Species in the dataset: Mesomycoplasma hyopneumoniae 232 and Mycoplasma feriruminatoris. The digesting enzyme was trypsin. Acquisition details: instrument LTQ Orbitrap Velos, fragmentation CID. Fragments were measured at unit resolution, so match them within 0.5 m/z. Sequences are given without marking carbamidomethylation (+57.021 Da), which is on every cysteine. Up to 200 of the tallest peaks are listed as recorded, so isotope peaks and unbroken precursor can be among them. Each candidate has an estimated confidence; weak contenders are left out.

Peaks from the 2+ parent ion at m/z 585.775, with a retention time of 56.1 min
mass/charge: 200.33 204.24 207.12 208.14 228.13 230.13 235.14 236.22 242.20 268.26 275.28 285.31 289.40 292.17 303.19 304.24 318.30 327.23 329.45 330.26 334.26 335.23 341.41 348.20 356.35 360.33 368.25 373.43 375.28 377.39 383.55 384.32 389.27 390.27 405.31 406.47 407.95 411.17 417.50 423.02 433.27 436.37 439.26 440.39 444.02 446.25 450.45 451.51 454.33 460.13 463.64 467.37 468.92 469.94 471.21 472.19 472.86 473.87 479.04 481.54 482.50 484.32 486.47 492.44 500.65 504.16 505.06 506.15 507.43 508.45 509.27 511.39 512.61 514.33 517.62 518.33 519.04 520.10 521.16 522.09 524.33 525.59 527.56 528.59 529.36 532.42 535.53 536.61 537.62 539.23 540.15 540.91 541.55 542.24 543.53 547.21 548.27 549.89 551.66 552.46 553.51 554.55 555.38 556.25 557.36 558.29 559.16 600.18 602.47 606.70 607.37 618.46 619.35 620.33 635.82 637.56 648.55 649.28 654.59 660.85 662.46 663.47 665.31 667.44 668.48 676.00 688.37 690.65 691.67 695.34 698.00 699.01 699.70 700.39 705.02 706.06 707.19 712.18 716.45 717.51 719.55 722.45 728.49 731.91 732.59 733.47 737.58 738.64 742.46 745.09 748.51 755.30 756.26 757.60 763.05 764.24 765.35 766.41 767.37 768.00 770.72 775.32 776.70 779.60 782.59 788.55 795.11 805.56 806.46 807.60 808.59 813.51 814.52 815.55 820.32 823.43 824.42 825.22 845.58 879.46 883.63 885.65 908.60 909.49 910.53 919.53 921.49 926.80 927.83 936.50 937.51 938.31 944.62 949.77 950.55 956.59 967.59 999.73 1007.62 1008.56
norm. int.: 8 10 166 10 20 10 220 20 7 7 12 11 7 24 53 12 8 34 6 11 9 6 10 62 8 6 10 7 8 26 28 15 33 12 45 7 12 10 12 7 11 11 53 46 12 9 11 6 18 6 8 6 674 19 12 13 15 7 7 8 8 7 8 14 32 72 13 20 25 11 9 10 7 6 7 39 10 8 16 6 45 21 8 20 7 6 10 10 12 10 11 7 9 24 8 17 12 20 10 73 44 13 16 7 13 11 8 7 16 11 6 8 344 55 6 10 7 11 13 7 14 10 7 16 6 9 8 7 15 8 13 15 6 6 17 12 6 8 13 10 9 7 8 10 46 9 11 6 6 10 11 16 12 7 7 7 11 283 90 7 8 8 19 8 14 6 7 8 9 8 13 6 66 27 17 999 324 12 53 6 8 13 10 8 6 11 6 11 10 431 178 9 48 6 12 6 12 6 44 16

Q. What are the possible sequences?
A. YAIGFDDNAGK
Confidence: 99%

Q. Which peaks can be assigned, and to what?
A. 823.43 y8 | 468.92 y9(2+) | 936.50 y9 | 619.35 y6 | 824.42 y8+i | 766.41 y7 | 235.14 b2 | 937.51 y9+i | 207.12 a2 | 767.37 y7+i | 552.46 b5 | 348.20 b3 | 620.33 y6+i | 524.33 a5 | 405.31 b4 | 389.27 y4 | 377.39 a4 | 390.27 y4+i | 406.47 b4+i

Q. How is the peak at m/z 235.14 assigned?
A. What appears at m/z 235.14 is b2, namely the first 2 residues (YA), charge 1+.